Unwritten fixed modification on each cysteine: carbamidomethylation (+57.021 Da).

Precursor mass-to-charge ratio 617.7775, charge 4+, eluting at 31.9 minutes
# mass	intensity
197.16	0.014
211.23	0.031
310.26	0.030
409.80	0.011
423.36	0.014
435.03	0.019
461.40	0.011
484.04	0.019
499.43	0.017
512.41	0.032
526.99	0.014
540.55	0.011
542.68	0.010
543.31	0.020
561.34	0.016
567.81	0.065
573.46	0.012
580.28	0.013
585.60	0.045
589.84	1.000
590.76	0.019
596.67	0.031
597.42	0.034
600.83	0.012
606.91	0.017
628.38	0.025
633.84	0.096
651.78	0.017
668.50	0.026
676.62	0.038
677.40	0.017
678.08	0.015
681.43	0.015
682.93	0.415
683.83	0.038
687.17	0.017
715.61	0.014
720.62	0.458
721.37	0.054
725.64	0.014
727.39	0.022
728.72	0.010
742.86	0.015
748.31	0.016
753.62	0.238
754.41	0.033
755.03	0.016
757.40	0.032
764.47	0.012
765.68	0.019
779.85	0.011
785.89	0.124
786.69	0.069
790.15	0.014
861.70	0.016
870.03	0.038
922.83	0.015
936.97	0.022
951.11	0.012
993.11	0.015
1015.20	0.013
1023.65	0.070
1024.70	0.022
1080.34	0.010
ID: IPVIFCCENNHYGMGTREDR (confidence 0.99)
Chemical formula: C103H158N32O33S3; Explained intensity: 42%; Bonds covered: 7 of 19; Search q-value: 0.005; Protein match: pyruvate dehydrogenase (acetyl-transferring) (Tb10.389.0890, Q388X3); Protein positions: 207-226; Protein's organism: Trypanosoma brucei
Peak labels:
720.62 → y(17)+++
682.93 → y(16)+++
753.62 → y(18)+++
785.89 → y(19)+++
633.84 → y(15)+++
1023.65 → y(16)++
870.03 → y(14)++
211.23 → b(2)
310.26 → b(3)
668.50 → y(11)++

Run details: In terms of species, the sample is from Trypanosoma brucei brucei TREU927. Recorded for this sample: strain: TREU927; material: affinity-purified mitoribosomal small subunit assembly intermediate. Proteins were digested with trypsin. Tandem mass spectra were obtained on LTQ Orbitrap Elite. Fragments were measured at unit resolution, so match them within 0.5 m/z.